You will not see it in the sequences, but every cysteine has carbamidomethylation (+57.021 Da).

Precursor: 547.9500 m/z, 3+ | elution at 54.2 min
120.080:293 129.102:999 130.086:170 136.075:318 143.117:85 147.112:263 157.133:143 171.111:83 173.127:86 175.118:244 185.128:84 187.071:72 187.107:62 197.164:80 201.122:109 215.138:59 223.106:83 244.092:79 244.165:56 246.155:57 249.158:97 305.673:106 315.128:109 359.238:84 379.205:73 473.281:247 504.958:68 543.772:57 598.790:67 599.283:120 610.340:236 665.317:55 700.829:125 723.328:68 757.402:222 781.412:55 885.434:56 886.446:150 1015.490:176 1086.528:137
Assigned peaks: y1 +R = 175.118, y2 +A = 246.155, y3 +L = 359.238, y4 +N = 473.281, y5 +H = 610.340, y5(2+) = 305.673, y6 +F = 757.402, y6(2+) = 379.205, y7 +E = 886.446, y8 +E = 1015.490, y9 +A = 1086.528, y9(2+) = 543.772, y11(2+) +DQ = 665.317, y12(2+) +A = 700.829, b8 = 885.434, y10-H2O(2+) = 598.790, y10-NH3(2+) = 599.283, int LA-CO = 157.133, int LA = 185.128, int AD = 187.071, int DQ = 244.092, int ADQ = 315.128, imm F = 120.080
Call: KLADQAEEFHNLAR [firm]
PTMs: none; Elemental formula: C71H112N22O23; Theoretical neutral mass: 1640.8271 Da; Precursor mass error: +0.7 ppm; Intensity explained: 52%; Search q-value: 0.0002; Observed mass: 1640.828 Da; Residues whose order the peaks leave open: K1-L2, D4-Q5

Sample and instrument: Conditions of this sample: organism: Homo sapiens; material: dental calculus (archaeological). The proteins were cleaved with trypsin. Spectra were recorded on Q Exactive Plus using HCD fragmentation.